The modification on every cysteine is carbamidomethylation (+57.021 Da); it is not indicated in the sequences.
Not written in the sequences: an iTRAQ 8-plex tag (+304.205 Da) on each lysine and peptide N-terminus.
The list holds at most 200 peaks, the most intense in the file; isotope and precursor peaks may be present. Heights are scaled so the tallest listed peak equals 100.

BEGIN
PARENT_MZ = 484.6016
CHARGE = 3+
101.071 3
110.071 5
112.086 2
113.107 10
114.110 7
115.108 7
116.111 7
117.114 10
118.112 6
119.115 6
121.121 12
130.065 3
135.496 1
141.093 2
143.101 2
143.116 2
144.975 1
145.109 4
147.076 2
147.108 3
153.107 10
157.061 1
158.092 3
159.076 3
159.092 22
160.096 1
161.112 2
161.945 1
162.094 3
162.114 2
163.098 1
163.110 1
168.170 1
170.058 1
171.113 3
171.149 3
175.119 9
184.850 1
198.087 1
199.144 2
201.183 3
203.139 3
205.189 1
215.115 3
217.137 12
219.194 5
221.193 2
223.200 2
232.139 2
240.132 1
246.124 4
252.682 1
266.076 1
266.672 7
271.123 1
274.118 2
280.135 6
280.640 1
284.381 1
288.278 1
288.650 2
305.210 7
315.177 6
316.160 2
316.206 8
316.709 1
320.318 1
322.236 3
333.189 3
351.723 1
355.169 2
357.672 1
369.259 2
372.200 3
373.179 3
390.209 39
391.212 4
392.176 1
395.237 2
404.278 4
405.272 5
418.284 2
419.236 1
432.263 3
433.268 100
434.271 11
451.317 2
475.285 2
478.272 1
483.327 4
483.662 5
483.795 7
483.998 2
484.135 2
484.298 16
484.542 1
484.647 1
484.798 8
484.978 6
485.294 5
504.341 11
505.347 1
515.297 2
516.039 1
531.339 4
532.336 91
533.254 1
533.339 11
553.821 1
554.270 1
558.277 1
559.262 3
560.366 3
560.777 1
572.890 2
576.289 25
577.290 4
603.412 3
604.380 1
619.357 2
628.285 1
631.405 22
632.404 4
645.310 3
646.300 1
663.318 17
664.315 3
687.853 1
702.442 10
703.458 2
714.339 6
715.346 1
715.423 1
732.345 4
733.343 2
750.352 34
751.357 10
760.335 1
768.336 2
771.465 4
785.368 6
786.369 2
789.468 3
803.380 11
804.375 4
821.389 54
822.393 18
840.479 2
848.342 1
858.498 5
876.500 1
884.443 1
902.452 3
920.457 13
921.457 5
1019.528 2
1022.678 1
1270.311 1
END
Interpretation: QVVASSWGTGR
P(correct): 99%
Cleavages seen: 10 of 10 | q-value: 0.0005 | Neutral mass: 1450.783 Da
What each peak is:
433.268: b(1)
532.336: b(2)
821.389: y(8)
390.209: y(4)
750.352: y(7)
576.289: y(5)
159.092: immonium W
631.405: b(3)
822.393: y(8) isotope
663.318: y(6)
920.457: y(9)
121.121: reporter
533.339: b(2) isotope
803.380: y(8)-H2O
504.341: a(2)
434.271: b(1) isotope
751.357: y(7) isotope
117.114: reporter
702.442: b(4)
113.107: reporter
175.119: y(1)
116.111: reporter
114.110: reporter
115.108: reporter
305.210: whole tag
315.177: y(3)-H2O
118.112: reporter
280.135: y(5)-NH3^2+
119.115: reporter
921.457: y(9) isotope
405.272: a(1)
858.498: b(6)-H2O
577.290: y(5) isotope
732.345: y(7)-H2O
391.212: y(4) isotope
771.465: b(5)-H2O
632.404: b(3) isotope
246.124: int. SW-CO
559.262: y(5)-NH3
372.200: y(4)-H2O
333.189: y(3)
171.149: int. VV-CO
373.179: y(4)-NH3
101.071: immonium Q
159.076: int. AS
158.092: y(1)-NH3
603.412: a(3)
645.310: y(6)-H2O
789.468: b(5)
215.115: y(2)-NH3
171.113: int. VA
902.452: y(9)-H2O
274.118: int. SW
288.650: y(5)^2+
316.160: y(3)-NH3
232.139: y(2)
143.116: int. VA-CO
733.343: y(7)-H2O isotope
199.144: int. VV
1019.528: y(10)
112.086: immonium R-NH3
160.096: immonium W isotope
558.277: y(5)-H2O
876.500: b(6)
646.300: y(6)-NH3
505.347: a(2) isotope

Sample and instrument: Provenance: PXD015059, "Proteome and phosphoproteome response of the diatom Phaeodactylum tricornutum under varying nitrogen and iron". organism=Phaeodactylum tricornutum. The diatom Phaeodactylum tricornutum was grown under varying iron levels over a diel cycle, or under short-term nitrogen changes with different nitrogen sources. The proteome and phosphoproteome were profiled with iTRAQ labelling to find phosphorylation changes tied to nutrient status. Sample conditions: material: cells. enzyme=trypsin. Instrument of acquisition: LTQ Orbitrap Velos.